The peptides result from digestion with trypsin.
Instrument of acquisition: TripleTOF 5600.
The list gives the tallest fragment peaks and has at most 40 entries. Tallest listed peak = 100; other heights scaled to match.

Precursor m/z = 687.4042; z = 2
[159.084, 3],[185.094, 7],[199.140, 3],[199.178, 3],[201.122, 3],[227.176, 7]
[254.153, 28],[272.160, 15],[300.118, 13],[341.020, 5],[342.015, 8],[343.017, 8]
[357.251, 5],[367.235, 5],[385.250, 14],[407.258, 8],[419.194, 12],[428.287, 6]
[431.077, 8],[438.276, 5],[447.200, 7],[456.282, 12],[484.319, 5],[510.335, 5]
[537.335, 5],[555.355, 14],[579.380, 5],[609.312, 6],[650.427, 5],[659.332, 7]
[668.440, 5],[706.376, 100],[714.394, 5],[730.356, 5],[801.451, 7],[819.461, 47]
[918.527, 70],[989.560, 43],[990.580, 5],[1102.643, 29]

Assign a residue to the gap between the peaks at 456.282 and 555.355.
Observed 99.073, residue mass 99.068, matched to valine (V).

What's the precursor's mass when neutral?
A neutral mass of 1372.794 Da follows from (m/z − 1.00728) × 2.

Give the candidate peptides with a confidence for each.
ASLLAVLPSDFLK (0.99)

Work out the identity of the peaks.
ion	m/z
y(6)	706.376
y(8)	918.527
y(7)	819.461
y(9)	989.560
y(10)	1102.643
b(3)-18	254.153
b(3)	272.160
b(6)	555.355
b(4)	385.250
int(PSD)	300.118
b(5)	456.282
y(3)	407.258
int(PS)	185.094
int(LL)	227.176
y(7)-18	801.451
a(5)	428.287
b(4)-18	367.235
b(5)-18	438.276
a(4)	357.251
b(6)-18	537.335
b(7)-18	650.427
b(7)	668.440
int(SL)	201.122

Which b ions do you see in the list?
b3, b4, b5, b6 and b7.

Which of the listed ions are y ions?
y3, y6, y7, y8, y9 and y10.

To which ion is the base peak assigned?
Ion: y(6). m/z: 706.376. Corresponds to the last 6 residues (PSDFLK), charge 1+.

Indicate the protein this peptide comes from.
Tetratricopeptide repeat protein 39B (A0A8D1YEB4), residues 386 to 398 (shared; other genes: 3).